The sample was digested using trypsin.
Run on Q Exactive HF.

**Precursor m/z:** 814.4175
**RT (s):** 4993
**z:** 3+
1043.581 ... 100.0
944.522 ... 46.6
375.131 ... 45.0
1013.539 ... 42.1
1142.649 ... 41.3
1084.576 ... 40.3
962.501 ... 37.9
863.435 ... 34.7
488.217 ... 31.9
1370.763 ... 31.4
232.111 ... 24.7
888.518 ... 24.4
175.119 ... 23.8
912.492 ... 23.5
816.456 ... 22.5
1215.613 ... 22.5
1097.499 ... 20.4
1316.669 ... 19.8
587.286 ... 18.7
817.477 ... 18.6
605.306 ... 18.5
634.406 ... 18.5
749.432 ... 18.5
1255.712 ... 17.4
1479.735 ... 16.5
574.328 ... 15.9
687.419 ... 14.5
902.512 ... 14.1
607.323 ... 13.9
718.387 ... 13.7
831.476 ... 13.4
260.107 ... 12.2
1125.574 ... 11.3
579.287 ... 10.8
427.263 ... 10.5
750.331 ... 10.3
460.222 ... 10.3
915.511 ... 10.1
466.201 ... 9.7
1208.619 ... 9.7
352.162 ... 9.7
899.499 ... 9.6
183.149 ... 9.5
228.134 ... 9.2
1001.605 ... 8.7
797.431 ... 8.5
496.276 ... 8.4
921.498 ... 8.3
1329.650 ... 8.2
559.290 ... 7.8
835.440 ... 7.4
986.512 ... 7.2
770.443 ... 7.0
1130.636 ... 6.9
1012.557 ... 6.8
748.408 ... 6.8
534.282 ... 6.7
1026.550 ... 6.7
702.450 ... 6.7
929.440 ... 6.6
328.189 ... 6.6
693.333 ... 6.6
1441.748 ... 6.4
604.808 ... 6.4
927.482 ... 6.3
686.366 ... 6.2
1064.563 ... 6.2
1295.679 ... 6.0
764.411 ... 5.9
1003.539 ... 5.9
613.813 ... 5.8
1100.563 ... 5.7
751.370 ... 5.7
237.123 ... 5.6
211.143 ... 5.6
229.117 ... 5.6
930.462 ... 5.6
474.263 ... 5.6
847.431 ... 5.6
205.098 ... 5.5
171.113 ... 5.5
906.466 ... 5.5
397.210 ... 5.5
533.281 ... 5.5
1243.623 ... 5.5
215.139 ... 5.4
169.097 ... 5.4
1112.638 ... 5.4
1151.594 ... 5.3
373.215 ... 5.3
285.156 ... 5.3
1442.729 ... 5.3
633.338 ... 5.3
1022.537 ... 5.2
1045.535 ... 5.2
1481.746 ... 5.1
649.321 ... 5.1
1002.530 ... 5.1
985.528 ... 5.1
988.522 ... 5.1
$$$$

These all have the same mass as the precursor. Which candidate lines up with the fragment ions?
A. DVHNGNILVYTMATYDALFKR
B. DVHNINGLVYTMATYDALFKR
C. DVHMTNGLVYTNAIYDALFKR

B, namely DVHNINGLVYTMATYDALFKR. b and y ions matched to peaks: 17 for A, 19 for B and 6 for C.

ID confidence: confident, 99%
Fragment annotation:
175.119 y1
285.156 internal ING
352.162 b3
466.201 b4
534.282 y9-NH3^2
579.287 b5
604.808 b11-H2O^2
605.306 b11-NH3^2
613.813 b11^2
634.406 y5
693.333 b6
749.432 y6
835.440 a8
863.435 b8
912.492 y7
962.501 b9
988.522 y17^2
1013.539 y8
1045.535 y18^2
1084.576 y9
1125.574 b10
1208.619 b11-H2O
1215.613 y10
1316.669 y11
1479.735 y12